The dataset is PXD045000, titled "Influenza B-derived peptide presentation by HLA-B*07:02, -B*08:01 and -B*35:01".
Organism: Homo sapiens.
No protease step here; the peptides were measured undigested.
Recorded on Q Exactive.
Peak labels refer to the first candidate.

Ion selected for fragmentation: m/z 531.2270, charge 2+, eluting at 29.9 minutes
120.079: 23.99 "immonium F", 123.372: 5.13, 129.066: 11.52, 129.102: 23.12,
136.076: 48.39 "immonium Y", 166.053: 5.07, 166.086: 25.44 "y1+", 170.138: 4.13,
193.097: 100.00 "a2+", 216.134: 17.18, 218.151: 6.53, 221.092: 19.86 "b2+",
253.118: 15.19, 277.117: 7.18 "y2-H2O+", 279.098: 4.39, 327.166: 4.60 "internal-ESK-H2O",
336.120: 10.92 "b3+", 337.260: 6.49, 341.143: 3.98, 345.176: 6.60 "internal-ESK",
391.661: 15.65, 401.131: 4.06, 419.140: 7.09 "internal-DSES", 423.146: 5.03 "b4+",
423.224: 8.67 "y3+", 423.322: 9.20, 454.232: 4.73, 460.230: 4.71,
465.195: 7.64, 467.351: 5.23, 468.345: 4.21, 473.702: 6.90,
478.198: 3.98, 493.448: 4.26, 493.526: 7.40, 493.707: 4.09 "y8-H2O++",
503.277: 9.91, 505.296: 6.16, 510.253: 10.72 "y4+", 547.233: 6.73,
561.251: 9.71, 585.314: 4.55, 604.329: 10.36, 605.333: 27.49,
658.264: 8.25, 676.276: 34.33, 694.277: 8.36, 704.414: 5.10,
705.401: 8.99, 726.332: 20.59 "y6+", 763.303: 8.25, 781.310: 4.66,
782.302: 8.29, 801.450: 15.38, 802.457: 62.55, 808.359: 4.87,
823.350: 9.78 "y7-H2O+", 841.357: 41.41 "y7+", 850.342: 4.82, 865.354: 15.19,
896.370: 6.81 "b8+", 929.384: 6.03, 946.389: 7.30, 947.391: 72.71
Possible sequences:
1) GYDSESKEF - almost certain, 99%
Modifications: none
Molecular formula: C46H64N10O19
Theoretical neutral mass: 1060.4349 Da
Matched intensity: 40%
Bonds covered: 6 of 8
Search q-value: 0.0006
From protein: Large ribosomal subunit protein uL18 (RPL5, P46777)
Residues: 182-190
Observed mass: 1060.439 Da